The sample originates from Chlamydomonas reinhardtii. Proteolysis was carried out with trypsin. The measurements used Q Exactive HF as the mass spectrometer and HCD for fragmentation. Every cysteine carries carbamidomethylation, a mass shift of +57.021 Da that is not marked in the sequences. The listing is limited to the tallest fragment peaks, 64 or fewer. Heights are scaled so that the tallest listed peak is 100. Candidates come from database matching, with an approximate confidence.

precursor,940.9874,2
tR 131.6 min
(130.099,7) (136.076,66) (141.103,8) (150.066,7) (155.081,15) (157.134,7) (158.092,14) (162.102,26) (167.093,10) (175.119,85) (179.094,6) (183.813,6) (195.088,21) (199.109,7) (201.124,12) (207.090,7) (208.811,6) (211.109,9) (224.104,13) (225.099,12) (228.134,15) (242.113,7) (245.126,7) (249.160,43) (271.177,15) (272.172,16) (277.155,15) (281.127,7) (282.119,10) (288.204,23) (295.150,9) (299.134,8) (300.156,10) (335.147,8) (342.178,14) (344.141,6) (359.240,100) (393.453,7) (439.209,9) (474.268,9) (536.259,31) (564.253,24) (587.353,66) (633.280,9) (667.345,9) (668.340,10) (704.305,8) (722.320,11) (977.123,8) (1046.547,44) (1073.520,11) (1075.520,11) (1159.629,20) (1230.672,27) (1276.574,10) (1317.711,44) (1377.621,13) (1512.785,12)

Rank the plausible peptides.
PGSGAGHSALGSTVDLDALR
ID confidence: high, 99%

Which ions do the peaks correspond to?
y1 at 175.119, y2 at 288.204, y3 at 359.240, y4 at 474.268, y5 at 587.353, y10 at 1046.547, y11 at 1159.629, y12 at 1230.672, y13 at 1317.711, b2 at 155.081, b3 at 242.113, b4 at 299.134, b7 at 564.253, b9 at 722.320, y1-NH3 at 158.092, y2-NH3 at 271.177, b3-H2O at 224.104, b4-H2O at 281.127, b8-H2O at 633.280, b9-H2O at 704.305, b15-H2O at 1276.574, a7 at 536.259, int(GH-CO) at 167.093, int(GH) at 195.088, int(TV) at 201.124, int(HS-H2O) at 207.090, int(HS) at 225.099, int(GHS) at 282.119, int(LDA) at 300.156

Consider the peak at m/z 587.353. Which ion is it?
The ion observed at m/z 587.353 is y5. It represents the last 5 residues (LDALR), charge 1+.

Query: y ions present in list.
y1, y2, y3, y4, y5, y10, y11, y12 and y13.

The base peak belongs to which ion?
m/z 359.240 = y3; the last 3 residues (ALR), charge 1+.

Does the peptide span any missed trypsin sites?
No site was missed.